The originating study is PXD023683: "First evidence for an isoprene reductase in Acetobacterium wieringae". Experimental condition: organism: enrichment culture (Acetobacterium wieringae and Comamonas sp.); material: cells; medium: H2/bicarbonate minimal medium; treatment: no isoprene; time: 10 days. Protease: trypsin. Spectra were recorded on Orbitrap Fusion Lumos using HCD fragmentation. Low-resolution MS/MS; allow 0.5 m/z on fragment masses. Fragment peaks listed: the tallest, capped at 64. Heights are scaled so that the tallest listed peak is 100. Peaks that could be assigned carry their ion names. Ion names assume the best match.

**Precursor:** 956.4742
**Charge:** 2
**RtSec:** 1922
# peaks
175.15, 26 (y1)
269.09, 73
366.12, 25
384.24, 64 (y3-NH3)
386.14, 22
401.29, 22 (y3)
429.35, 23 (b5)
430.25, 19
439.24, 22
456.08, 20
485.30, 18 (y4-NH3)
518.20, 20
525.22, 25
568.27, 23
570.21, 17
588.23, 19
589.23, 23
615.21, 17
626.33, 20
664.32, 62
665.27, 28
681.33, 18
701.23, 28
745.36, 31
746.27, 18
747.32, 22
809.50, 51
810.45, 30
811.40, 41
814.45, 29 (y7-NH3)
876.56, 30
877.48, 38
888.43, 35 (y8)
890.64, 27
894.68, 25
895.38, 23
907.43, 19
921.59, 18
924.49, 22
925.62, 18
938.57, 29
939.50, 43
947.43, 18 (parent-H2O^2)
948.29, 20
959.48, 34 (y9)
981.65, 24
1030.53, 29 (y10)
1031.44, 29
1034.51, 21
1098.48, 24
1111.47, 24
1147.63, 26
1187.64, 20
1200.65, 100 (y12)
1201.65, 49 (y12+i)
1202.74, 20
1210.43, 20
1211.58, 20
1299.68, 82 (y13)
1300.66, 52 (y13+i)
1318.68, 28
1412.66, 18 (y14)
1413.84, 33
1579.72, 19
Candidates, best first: {"GAQN[Deamidated]GAIVGLAAGEEATPER": 0.95}
Intensity explained: 32%
Bond coverage: 9 of 19
Stretches of unproven order: G1-G5, G9-L10, G13-T17, P18-E19